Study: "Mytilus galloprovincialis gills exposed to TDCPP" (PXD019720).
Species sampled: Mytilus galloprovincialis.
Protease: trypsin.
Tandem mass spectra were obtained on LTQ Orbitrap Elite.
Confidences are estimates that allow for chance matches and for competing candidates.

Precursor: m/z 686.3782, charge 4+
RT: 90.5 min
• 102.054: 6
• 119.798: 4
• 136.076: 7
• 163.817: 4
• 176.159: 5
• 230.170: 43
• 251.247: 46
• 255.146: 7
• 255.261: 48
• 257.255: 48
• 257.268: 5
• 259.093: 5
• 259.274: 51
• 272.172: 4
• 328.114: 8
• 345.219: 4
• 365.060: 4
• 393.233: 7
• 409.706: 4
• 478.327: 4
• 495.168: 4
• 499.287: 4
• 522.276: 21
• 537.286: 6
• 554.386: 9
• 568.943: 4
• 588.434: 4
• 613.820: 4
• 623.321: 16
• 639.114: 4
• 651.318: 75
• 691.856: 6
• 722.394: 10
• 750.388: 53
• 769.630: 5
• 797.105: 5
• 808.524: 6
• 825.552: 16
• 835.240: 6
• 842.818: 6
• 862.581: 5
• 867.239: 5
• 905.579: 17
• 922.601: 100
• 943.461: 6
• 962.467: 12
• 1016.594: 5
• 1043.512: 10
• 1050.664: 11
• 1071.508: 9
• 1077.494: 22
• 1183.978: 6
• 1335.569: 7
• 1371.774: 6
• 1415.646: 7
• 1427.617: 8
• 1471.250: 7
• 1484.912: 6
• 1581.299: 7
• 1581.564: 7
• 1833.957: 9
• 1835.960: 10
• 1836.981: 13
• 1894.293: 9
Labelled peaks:
102.05	imm(E)
136.08	imm(Y)
230.17	whole tag
255.15	y2-NH3
259.09	int. EE
272.17	y2
328.11	int. PDD
393.23	b1
522.28	b2
554.39	int. PVK[TMT6plex]
623.32	a3
651.32	b3
722.39	a4
750.39	b4
808.52	y5-NH3
825.55	y5
905.58	y6-NH3
922.60	y6
943.46	int. PDDEEK[TMT6plex]
962.47	b6
1050.66	y7
1077.49	b7
1335.57	b9
Possible sequences:
1. [TMT6plex]-YEEVPDDEEK[TMT6plex]QPPVK[TMT6plex]PR (0.99)
PTMs: a TMT 6/10/11-plex tag on the N-terminus, a TMT 6/10/11-plex tag on K10 and a TMT 6/10/11-plex tag on K15; Formula: C114[13C]12H199N26[15N]3O38; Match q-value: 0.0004; Taxon: Mytilus galloprovincialis; Measured neutral mass: 2741.484 Da; Order not shown by the fragments: P5-D6, P13-K15, P16-R17